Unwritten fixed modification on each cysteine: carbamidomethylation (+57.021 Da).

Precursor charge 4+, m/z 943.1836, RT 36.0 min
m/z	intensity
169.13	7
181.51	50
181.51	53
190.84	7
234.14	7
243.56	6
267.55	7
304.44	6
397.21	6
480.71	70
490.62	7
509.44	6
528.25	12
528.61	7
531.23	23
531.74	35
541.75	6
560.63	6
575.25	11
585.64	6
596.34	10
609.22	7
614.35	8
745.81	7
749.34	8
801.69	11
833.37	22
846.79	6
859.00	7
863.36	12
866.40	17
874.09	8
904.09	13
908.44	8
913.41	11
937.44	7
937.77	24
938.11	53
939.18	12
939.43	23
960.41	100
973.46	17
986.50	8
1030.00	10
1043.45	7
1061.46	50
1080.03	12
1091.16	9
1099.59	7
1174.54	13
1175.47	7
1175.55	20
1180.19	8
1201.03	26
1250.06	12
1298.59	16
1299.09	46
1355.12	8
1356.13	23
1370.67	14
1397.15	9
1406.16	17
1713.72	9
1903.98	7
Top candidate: LGKDSLGNYDDCCLTLMEAKDPVITPDGYMYSK
Confidence in the match: fairly high
Elemental formula: C162H253N39O56S4 | Precursor mass error: +0.6 ppm | Cleavages seen: 12 of 32 | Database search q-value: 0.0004 | From protein: Nitric oxide synthase-interacting protein zinc-finger domain-containing protein (CHLRE_02g142086v5, A8JDK0) | Residues: 35-67 | Species: Chlamydomonas reinhardtii | Order not fixed by the main ion series: L1-L6, G7-L14, T15-L16, M17-E18, A19-D21, P22-V23, D27-Y29, S32-K33
Annotated peaks: 234.14 is y2+ +SK | 397.21 is y3+ +Y | 528.25 is y4+ +M | 863.36 is y7+ +DGY | 960.41 is y8+ +P | 480.71 is y8++ | 1061.46 is y9+ +T | 531.23 is y9++ | 1174.54 is y10+ +I | 1370.67 is y12+ +PV | 1080.03 is y19++ | 614.35 is b6+ | 913.41 is b16++ | 1043.45 is b18++ +ME | 1298.59 is b23++ | 1355.12 is b24++ +I | 937.44 is b25+++ +T | 596.34 is b6-H2O+ | 1397.15 is b25-NH3++ | 1299.09 is b23++ 13C

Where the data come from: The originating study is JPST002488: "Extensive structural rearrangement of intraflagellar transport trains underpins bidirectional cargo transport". The analysed material came from Chlamydomonas reinhardtii. The sample: strain: CC-4422 (dhc1b-3, mt+); genotype: dhc1b-3 temperature-sensitive dynein-2 heavy chain mutant; material: cilia; treatment: 34 °C for 10 hours, in situ DSSO cross-linking; medium: Tris-acetate-phosphate (TAP); extract: DSSO cross-linked peptides, size exclusion chromatography fraction; fraction: SEC A4. Proteins were subjected to digestion with trypsin. Instrument: Orbitrap Eclipse.